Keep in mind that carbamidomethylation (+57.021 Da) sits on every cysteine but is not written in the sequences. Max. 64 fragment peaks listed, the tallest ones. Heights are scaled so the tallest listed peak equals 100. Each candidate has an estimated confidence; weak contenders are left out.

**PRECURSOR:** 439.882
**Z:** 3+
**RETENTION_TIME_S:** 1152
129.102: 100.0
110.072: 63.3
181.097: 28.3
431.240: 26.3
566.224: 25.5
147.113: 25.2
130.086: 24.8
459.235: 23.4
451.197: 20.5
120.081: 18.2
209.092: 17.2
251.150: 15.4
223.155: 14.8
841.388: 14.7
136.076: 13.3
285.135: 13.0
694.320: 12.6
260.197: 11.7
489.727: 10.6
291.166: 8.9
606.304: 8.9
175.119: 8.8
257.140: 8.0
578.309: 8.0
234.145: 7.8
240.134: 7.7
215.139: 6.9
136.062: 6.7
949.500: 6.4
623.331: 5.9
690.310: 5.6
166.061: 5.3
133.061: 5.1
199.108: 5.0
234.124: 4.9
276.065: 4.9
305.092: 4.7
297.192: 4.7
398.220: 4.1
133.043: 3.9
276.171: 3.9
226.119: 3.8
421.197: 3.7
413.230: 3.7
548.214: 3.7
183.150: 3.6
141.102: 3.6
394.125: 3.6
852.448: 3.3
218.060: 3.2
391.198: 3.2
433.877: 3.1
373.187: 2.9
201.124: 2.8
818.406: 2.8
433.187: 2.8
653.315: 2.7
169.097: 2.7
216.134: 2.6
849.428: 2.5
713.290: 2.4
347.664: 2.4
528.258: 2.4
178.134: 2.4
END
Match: EPLHFKDCGSK (prob. 99%)
Mods: only the fixed ones
Formula: C57H88N16O18S
Theoretical neutral mass: 1316.6183 Da
Intensity explained: 72%
Backbone bonds with an ion: 8 of 10
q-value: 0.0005
From protein: NPC intracellular cholesterol transporter 2 (Npc2, Q9Z0J0)
Precursor neutral mass: 1316.624 Da
Peak assignments:
- y1, 147.113
- y2, 234.145
- y3, 291.166
- y4, 451.197
- y5, 566.224
- y6, 694.320
- y6 2+, 347.664
- y7, 841.388
- y7 2+, 421.197
- y8 2+, 489.727
- y1-H2O, 129.102
- y1-NH3, 130.086
- y2-H2O, 216.134
- y4-H2O, 433.187
- y5-H2O, 548.214
- b2-H2O, 209.092
- b4-H2O, 459.235
- b5-H2O, 606.304
- b7-H2O, 849.428
- a2, 199.108
- prec-H2O 3+, 433.877
- internal CG, 218.060
- internal LH-CO, 223.155
- internal LH, 251.150
- internal HF-CO, 257.140
- internal DC, 276.065
- internal FK, 276.171
- internal HF, 285.135
- internal CGS, 305.092
- internal FKD, 391.198
- internal LHF, 398.220
- internal HFK, 413.230
- internal HFKD, 528.258
- H immonium, 110.072
- F immonium, 120.081
- C(cam) immonium, 133.043

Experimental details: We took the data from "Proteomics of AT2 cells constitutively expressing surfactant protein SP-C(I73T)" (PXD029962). This sample is of Mus musculus origin. Sample conditions: strain: C57BL/6J; material: isolated lung alveolar type 2 cells; genotype: wild type (WT/CreERT). Digestion was done with trypsin. Tandem mass spectra were obtained on Q Exactive HF by means of HCD fragmentation.